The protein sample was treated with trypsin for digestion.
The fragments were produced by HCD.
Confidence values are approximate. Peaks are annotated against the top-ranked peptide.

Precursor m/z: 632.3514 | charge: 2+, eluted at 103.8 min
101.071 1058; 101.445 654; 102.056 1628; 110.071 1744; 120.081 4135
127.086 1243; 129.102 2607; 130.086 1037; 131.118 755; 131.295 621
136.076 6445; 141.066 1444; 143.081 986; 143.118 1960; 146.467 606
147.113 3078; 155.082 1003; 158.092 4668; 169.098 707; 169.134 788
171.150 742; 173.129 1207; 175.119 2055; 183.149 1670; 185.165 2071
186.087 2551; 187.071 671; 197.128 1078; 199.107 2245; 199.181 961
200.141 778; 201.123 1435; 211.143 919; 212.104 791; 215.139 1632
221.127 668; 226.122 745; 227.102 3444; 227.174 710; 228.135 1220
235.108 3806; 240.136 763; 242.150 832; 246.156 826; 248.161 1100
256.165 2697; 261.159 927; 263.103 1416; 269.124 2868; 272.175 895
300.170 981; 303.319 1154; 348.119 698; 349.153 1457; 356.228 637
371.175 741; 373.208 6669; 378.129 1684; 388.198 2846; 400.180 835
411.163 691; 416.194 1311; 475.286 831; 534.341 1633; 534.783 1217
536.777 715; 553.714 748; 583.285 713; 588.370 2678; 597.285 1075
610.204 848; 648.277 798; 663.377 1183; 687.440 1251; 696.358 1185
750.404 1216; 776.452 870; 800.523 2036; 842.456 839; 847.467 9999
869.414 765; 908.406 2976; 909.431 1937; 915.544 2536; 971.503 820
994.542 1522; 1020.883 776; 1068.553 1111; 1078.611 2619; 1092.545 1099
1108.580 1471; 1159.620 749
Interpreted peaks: 147.11: y1 +K, 248.16: y2 +T, 475.29: y4 +NI, 588.37: y5 +L, 687.44: y6 +V, 800.52: y7 +L, 915.54: y8 +D, 1078.61: y9 +Y, 186.09: b2 +NA, 349.15: b3 +Y, 129.10: y1-H2O, 130.09: y1-NH3, 158.09: a2, 136.08: imm. Y
Interpretation: NAYDLVLNITK (0.99)
Modifications: none
Calculated mass: 1262.6871 Da
Precursor mass error: +0.9 ppm
Share of listed intensity explained: 23%
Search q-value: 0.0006
Specificity: one end was not made by the enzyme